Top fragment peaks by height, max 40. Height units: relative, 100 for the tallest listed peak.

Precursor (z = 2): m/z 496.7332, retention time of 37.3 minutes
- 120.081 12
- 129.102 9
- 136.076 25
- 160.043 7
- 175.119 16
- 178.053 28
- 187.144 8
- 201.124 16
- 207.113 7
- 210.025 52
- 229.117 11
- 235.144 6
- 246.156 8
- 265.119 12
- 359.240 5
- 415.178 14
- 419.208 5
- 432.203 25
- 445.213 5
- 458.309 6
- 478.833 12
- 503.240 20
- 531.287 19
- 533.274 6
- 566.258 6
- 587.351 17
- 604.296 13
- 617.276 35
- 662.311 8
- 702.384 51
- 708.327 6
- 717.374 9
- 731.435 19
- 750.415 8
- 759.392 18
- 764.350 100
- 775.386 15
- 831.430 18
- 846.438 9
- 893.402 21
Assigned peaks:
175.119,y1 +R
432.203,y3 +PC(cam)
503.240,y4 +A
617.276,y5 +N
764.350,y6 +F
893.402,y7 +E
229.117,b2 +VE
415.178,y3-NH3
201.124,a2
120.081,imm. F
Likeliest peptide: VEFNAPC(cam)R
P(correct): 99%
Also possible: -
Modifications: carbamidomethylation on C7; Calculated mass: 991.4546 Da; Precursor error: -2.7 ppm; Explained intensity: 39%; Organism: Chlamydomonas reinhardtii; Neutral mass: 991.452 Da; Residues the ladder does not order: P6-C7

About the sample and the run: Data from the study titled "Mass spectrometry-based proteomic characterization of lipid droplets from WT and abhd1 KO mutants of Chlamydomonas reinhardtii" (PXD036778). This one is from Chlamydomonas reinhardtii. Sample details: material: isolated lipid droplets; treatment: nitrogen starvation; genotype: wild type. The proteins underwent trypsin digestion. Measurements were performed with Q Exactive HF as the instrument.